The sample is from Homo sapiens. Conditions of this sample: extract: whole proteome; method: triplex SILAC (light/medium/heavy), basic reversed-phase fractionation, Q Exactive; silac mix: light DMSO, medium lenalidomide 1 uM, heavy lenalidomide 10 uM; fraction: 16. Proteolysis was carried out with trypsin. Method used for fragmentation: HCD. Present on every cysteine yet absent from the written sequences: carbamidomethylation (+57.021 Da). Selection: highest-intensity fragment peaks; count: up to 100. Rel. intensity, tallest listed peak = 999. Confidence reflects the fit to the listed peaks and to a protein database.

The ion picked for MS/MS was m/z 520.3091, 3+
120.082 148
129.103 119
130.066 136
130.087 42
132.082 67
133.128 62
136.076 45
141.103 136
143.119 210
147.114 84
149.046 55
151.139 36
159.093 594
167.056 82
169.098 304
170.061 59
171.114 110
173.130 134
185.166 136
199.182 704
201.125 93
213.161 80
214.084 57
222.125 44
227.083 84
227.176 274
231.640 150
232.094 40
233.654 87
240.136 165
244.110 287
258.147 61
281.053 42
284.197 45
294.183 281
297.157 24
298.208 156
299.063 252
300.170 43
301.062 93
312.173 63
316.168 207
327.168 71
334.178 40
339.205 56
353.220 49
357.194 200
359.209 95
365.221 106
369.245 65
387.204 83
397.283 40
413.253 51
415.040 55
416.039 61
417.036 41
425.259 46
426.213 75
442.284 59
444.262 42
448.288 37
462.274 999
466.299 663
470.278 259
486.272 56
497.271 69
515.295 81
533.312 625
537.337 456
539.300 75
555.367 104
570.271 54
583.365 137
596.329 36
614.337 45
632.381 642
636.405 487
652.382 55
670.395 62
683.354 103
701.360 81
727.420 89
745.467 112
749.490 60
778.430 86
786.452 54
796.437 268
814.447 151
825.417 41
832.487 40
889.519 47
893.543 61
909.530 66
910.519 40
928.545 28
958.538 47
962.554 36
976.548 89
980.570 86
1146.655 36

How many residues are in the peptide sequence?
Its length is 15 residues.

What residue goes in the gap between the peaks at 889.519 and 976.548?
The interval measures 87.029 and matches serine (S), residue mass 87.032.

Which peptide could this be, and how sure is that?
LLWGLSGSLVAPAFK (confidence 0.99)

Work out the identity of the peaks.
462.274: y4 | 199.182: a2 | 632.381: y6 | 533.312: y5 | 159.093: immonium W | 169.098: int. AP | 244.110: int. WG | 294.183: y2 | 227.176: b2 | 796.437: b8-H2O | 470.278: b4 | 143.119: int. GL-CO | 316.168: int. PAF | 357.194: int. LWG | 240.136: int. APA | 814.447: b8 | 231.640: y4 2+ | 120.082: immonium F | 583.365: b5 | 141.103: int. AP-CO | 185.166: int. LV-CO | 173.130: int. LS-CO | 129.103: y1-H2O | 745.467: y7 | 171.114: int. GL | 365.221: y3 | 555.367: a5 | 201.125: int. LS | 976.548: y10 | 727.420: b7 | 147.114: y1 | 387.204: int. APAF | 213.161: int. LV | 909.530: b9-H2O | 670.395: b6 | 258.147: int. GLS | 442.284: a4 | 214.084: int. SGS-H2O | 339.205: int. VAPA | 652.382: b6-H2O | 786.452: a8 | 413.253: b3 | 958.538: y10-H2O | 889.519: y9 | 284.197: int. LVA | 300.170: int. LW | 130.087: y1-NH3 | 444.262: y4-H2O | 232.094: int. SGS | 1146.655: y12

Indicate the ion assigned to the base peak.
m/z 462.274 = y4; the last 4 residues (PAFK), charge 1+.

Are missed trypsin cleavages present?
No.